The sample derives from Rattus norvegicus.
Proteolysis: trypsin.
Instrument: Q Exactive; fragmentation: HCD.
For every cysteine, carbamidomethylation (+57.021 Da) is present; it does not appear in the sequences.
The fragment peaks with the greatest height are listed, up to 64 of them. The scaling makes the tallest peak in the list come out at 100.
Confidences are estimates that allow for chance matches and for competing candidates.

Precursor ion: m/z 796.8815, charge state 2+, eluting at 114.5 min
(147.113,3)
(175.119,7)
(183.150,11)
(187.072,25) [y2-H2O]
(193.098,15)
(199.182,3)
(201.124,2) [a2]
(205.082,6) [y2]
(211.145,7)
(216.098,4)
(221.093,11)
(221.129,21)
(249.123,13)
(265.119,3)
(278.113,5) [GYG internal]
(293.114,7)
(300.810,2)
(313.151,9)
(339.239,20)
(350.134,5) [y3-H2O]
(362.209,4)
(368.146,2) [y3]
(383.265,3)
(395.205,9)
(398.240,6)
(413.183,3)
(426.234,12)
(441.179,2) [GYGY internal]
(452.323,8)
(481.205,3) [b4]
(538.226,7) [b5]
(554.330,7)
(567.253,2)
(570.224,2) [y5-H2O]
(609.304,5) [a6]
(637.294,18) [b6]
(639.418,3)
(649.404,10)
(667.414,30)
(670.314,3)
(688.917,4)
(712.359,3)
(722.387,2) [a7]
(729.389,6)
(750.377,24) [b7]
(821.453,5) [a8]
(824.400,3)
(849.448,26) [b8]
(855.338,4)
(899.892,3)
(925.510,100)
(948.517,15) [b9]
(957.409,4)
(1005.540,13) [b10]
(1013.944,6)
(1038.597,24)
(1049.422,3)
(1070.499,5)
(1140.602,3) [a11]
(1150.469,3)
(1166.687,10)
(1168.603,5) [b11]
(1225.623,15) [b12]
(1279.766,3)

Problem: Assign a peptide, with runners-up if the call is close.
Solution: DLDHGVLVVGYGYEG (confidence 0.99)

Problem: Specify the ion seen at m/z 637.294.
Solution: Peak at m/z 637.294, assigned b6: the first 6 residues (DLDHGV), charge 1+.

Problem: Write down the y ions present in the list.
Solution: y2 and y3.

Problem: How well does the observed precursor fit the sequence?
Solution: Referenced to the computed m/z of 796.8832, the error is -2.1 ppm.

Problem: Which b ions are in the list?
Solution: b4, b5, b6, b7, b8, b9, b10, b11 and b12.